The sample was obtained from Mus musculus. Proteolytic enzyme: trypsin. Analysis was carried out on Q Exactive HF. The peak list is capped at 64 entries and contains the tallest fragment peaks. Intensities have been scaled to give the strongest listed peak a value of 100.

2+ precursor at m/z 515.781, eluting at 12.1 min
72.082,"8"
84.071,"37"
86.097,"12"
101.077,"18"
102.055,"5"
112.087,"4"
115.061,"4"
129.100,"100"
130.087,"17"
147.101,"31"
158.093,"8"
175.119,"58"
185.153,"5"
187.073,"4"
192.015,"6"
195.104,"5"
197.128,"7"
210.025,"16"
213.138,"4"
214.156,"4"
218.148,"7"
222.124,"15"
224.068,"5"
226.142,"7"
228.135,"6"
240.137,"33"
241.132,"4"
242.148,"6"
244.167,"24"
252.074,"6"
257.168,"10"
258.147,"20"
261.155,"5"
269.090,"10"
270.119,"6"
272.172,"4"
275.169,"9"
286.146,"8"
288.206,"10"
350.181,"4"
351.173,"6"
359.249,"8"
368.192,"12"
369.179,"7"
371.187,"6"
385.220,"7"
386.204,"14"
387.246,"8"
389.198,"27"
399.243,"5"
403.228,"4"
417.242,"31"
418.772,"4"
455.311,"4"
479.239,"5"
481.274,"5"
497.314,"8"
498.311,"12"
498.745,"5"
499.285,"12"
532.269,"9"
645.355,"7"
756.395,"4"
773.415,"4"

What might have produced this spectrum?
- EKQIEQQK 0.98

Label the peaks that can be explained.
129.100: y1-H2O
240.137: b2-H2O
258.147: b2
130.087: y1-NH3
386.204: b3
86.097: immonium L/I
368.192: b3-H2O
499.285: b4
275.169: y2
532.269: y4
385.220: y3-H2O
645.355: y5
369.179: b3-NH3
481.274: b4-H2O
102.055: a1
756.395: b6
403.228: y3
773.415: y6

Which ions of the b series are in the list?
b2, b3, b4 and b6.

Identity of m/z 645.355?
m/z 645.355 represents y5, namely the last 5 residues (IEQQK), charge 1+.

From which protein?
V-type proton ATPase subunit E 1 (Atp6v1e1, P50518), residues 61 to 68 (other genes whose proteins hold it: 1).

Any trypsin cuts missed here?
1, located after K2.